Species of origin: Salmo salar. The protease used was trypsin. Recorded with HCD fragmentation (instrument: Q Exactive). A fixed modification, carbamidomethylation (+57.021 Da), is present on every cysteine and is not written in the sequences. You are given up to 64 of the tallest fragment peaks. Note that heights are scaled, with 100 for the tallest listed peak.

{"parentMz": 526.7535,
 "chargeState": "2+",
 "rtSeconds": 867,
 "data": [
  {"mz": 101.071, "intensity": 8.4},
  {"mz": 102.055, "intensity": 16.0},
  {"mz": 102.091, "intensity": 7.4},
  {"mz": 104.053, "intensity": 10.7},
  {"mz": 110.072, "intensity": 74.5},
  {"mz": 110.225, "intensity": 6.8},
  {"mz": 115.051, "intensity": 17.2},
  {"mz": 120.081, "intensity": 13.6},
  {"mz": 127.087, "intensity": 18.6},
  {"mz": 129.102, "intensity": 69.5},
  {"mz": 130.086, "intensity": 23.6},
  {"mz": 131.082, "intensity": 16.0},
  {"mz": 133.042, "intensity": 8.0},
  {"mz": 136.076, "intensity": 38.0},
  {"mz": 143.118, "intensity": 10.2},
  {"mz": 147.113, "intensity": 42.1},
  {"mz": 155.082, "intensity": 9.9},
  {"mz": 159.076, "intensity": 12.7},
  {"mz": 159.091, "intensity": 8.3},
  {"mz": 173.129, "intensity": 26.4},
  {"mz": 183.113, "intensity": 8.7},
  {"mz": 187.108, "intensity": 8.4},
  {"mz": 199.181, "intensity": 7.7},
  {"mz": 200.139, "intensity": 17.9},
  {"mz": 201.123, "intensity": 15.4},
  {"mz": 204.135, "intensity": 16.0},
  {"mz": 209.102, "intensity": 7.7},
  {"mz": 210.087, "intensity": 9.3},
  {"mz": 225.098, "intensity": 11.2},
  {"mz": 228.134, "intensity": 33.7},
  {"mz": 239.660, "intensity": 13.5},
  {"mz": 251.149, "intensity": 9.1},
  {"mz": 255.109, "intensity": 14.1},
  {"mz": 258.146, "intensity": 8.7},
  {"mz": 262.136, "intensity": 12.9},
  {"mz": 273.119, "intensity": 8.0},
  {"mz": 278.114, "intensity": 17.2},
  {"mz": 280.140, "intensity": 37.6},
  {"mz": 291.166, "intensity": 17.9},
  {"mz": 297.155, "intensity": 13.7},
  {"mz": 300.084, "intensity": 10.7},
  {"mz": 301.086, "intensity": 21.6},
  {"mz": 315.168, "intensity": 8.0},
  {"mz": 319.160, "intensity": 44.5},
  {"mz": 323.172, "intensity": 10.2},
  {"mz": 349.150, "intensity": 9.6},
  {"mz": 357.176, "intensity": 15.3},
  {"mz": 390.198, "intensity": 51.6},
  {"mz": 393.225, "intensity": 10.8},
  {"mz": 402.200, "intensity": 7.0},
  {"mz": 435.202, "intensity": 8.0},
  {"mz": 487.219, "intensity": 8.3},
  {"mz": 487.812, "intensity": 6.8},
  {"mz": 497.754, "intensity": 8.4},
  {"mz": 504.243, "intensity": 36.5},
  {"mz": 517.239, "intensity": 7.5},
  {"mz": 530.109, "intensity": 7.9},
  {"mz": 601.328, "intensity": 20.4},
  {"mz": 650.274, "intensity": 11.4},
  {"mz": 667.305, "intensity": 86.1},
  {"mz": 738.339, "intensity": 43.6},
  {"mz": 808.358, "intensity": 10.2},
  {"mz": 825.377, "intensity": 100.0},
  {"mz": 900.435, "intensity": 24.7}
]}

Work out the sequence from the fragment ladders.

Neutral precursor mass: 1051.492 Da, from m/z 526.7535 at charge 2+.

y ladder, starting at 19.018 for water plus a proton, read from the C-terminus:
y1 147.113: +128.095 = K
y2 262.136: +115.023 = D
y3 319.160: +57.024 = G
y4 390.198: +71.038 = A
y5 504.243: +114.045 = N
y6 667.305: +163.062 = Y
y7 738.339: +71.034 = A
y8 825.377: +87.038 = S
Subtract the last y ion from the whole peptide (MH+): 227.12 = a gap that fits A + R, or L/I + N, or Q + V (order open)

b-ion series, N-terminus onward, starting at 1.007 (a proton):
b? 115.051: +114.044 = perhaps N, or G + G
b? 228.134: +113.083 = L/I
b? 315.168: +87.034 = S

Sequence with mass gaps: (114.044 Da)LSAYNAGDK. Mass does not tell L from I, so L stands for either.

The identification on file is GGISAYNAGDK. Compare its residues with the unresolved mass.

GG weighs 114.043, for the gap of 114.044.
Its calculated mass is 1051.493 Da, and the precursor gives 1051.492.

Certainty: 0.99
Interpreted peaks: b2 (115.05), y1-H2O (129.10), y1-NH3 (130.09), int SA-CO (131.08), immonium Y (136.08), y1 (147.11), int SA (159.08), int IS-CO (173.13), int IS-H2O (183.11), a3 (200.14), int IS (201.12), b3 (228.13), int GIS (258.15), y2 (262.14), int YN (278.11), b4-H2O (297.16), b4 (315.17), y3 (319.16), int AYN (349.15), y4 (390.20), y5-NH3 (487.22), y5 (504.24), y6-NH3 (650.27), y6 (667.31), y7 (738.34), y8-NH3 (808.36), y8 (825.38)